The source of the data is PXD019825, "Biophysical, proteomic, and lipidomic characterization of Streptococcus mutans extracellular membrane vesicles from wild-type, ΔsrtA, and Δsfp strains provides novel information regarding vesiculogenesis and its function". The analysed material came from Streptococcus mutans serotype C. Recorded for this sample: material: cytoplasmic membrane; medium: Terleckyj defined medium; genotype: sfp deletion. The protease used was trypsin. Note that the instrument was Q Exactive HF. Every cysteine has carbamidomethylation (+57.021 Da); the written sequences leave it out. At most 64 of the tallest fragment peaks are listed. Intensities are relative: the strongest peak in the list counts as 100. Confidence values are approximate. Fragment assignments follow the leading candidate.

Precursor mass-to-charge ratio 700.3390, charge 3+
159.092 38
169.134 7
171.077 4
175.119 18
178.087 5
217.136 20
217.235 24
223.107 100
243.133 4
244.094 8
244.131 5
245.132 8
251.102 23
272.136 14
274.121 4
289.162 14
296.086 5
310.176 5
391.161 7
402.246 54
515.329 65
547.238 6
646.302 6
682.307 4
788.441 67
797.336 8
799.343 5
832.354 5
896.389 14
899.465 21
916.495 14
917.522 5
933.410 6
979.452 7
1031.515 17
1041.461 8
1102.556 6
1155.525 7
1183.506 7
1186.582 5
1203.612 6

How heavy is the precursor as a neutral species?
Using (m/z − 1.00728) × 3, the mass is 2097.995 Da.

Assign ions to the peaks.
{"175.119": "y1 +R", "289.162": "y2 +N", "402.246": "y3 +I", "515.329": "y4 +I", "788.441": "y6 +SW", "916.495": "y7 +Q", "1031.515": "y8 +D", "1102.556": "y9 +A", "1203.612": "y10 +T", "251.102": "b2 +SY", "682.307": "b6", "797.336": "b7 +D", "896.389": "b8 +V", "1183.506": "b11 +TAD", "272.136": "y2-NH3", "899.465": "y7-NH3", "1186.582": "y10-NH3", "979.452": "b9-H2O", "223.107": "a2", "244.094": "internal-DQ", "244.131": "internal-DK", "159.092": "W immonium"}

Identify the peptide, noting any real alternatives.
{"SYTSDKDVTADQSWIINR": "99%"}

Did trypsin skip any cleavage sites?
n = 1; after K6.

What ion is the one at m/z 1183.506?
Peak m/z 1183.506 -> b11: the first 11 residues (SYTSDKDVTAD), charge 1+.

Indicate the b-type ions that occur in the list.
b2, b6, b7, b8 and b11.

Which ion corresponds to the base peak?
The peak at m/z 223.107 belongs to a2, i.e. the first 2 residues (SY), charge 1+, minus CO.